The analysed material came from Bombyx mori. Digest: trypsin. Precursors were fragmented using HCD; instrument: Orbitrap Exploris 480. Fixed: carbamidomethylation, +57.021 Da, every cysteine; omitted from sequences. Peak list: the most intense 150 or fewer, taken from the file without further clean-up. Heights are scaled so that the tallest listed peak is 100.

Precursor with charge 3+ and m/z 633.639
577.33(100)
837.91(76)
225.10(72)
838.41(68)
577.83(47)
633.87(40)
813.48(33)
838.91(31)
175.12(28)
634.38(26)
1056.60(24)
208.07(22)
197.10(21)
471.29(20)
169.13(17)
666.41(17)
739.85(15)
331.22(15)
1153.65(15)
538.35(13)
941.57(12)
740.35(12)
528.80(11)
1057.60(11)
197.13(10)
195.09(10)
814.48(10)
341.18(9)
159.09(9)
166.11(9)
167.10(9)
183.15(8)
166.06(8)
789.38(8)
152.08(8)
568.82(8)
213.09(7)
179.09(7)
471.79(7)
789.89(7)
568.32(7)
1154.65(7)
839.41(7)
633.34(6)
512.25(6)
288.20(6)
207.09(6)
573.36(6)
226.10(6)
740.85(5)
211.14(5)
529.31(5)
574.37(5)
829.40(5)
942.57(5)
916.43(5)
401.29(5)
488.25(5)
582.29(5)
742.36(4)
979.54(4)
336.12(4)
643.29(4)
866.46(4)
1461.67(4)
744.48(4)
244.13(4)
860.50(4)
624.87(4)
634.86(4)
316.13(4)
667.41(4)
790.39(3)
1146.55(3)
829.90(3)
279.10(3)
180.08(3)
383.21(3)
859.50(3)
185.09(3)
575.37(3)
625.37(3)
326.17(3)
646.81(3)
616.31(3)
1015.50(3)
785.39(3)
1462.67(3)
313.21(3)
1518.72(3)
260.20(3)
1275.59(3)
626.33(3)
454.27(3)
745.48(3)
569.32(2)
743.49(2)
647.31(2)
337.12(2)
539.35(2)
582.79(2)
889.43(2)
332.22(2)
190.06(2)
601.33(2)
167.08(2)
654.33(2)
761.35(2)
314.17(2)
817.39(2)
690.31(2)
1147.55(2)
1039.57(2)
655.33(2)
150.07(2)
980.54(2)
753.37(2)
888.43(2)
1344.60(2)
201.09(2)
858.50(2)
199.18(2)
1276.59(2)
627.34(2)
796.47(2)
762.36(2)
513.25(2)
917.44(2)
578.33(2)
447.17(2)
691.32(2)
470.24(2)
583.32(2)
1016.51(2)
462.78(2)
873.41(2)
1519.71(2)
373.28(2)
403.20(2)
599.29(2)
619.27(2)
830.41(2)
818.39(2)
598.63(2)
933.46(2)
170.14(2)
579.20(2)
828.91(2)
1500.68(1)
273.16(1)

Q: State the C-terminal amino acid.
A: Arginine (R).

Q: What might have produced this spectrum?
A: SHPVWEMVMNELDRR [0.99]

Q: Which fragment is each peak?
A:
159.09	immonium W
166.11	y2^2+
175.12	y1
197.10	a2
207.09	b2-H2O
225.10	b2
313.21	y2-H2O
331.22	y2
332.22	y2 iso1
383.21	internal-PVW
447.17	internal-WEM
512.25	internal-PVWE
513.25	internal-PVWE iso1
582.29	y9^2+
582.79	y9^2+ iso1
643.29	internal-PVWEM
646.81	y10^2+
647.31	y10^2+ iso1
739.85	y11^2+
740.35	y11^2+ iso1
740.85	y11^2+ iso2
742.36	internal-PVWEMV
785.39	y6-NH3
789.38	y12^2+
789.89	y12^2+ iso1
790.39	y12^2+ iso2
828.91	y13-H2O^2+
829.40	y13-NH3^2+
829.90	y13-NH3^2+ iso1
830.41	y13-NH3^2+ iso2
837.91	y13^2+
838.41	y13^2+ iso1
838.91	y13^2+ iso2
839.41	y13^2+ iso3
916.43	y7-NH3
917.44	y7-NH3 iso1
933.46	y7
1015.50	y8-NH3
1016.51	y8-NH3 iso1
1146.55	y9-NH3
1147.55	y9-NH3 iso1
1275.59	y10-NH3
1276.59	y10-NH3 iso1
1461.67	y11-NH3
1462.67	y11-NH3 iso1

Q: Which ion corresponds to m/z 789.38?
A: m/z 789.38 corresponds to y12^2+, i.e. the last 12 residues (VWEMVMNELDRR), charge 2+.

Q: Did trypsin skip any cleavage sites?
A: The peptide has 1, after R14.